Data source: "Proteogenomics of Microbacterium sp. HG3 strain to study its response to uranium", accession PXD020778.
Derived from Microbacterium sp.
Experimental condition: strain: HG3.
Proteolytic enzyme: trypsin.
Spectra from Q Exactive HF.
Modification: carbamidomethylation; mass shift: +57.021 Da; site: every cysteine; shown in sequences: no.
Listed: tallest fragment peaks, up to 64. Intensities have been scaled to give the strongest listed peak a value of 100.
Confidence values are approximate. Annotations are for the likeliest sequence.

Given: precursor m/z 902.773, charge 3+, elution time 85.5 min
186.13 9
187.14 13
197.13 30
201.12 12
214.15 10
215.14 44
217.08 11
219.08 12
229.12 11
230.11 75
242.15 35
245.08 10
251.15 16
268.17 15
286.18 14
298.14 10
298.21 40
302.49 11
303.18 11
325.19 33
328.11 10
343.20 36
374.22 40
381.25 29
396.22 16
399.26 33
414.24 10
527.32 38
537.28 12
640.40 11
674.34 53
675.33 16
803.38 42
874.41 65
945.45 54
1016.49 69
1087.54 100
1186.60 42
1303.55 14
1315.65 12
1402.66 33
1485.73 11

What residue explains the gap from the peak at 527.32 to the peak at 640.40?
Between the peaks lies a gap of 113.08, matching leucine or isoleucine (L/I), for which the residue mass is 113.08.

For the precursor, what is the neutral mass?
2705.297 Da, found by subtracting 1.00728 from the m/z and multiplying the difference by 3.

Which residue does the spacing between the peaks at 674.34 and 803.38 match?
They sit 129.04 apart, and that matches glutamate (E) (residue mass 129.04).

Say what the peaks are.
303.18	y2
374.22	y3
537.28	y4
674.34	y5
803.38	y6
874.41	y7
945.45	y8
1016.49	y9
1087.54	y10
1186.60	y11
1315.65	y12
1402.66	y13
298.21	b3
399.26	b4
527.32	b5
640.40	b6
381.25	b4-H2O
187.14	int LT-CO
197.13	int LT-H2O
201.12	int EV-CO
214.15	int QL-CO
215.14	int LT
217.08	int TD
219.08	int AM(+15.99)
229.12	int EV
230.11	int TQ
242.15	int QL
245.08	int DE
268.17	int ALT-H2O
286.18	int ALT
325.19	int LTQ-H2O
343.20	int LTQ
414.24	int ALTQ

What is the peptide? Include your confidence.
#1 LALTQLTDETAM(+15.99)SEVAAAAEHYAQR - very strong

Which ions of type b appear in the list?
b3, b4, b5 and b6.

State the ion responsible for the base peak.
Identity of m/z 1087.54: y10 - the last 10 residues (AAAAEHYAQR), charge 1+.